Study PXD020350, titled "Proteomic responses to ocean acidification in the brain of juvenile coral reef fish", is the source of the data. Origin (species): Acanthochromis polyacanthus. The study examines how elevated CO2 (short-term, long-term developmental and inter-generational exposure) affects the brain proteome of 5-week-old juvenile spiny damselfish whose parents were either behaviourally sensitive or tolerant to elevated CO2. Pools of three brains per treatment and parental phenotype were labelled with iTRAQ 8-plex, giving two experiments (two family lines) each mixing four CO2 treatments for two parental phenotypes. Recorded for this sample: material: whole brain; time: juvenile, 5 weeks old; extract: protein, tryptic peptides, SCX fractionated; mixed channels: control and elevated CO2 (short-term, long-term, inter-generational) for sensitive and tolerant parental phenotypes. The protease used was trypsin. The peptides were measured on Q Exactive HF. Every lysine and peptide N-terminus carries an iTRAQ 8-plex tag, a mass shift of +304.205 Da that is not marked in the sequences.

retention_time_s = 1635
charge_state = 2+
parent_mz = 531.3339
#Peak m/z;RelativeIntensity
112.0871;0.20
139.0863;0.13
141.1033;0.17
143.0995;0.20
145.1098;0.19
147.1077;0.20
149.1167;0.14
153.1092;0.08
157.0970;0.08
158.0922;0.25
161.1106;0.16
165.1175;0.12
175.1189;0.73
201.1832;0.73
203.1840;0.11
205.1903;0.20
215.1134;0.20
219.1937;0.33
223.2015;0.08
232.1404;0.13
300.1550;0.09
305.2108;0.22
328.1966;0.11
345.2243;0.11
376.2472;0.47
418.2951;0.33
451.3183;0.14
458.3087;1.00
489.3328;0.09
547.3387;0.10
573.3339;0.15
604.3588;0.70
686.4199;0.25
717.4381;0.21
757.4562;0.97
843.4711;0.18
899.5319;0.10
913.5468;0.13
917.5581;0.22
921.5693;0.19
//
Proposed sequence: ALDLLGR - 70%; else AIDLIGR - 30%
Mass alone cannot separate the I and L versions.
Measured neutral mass: 1060.653 Da
Peak assignments, assuming the first:
* 112.0871 = immonium R-NH3
* 158.0922 = y1-NH3+
* 175.1189 = y1+
* 215.1134 = y2-NH3+
* 232.1404 = y2+
* 305.2108 = tag ion
* 328.1966 = y3-NH3+
* 345.2243 = y3+
* 376.2472 = b1+
* 458.3087 = y4+
* 489.3328 = b2+
* 573.3339 = y5+
* 604.3588 = b3+
* 686.4199 = y6+
* 717.4381 = b4+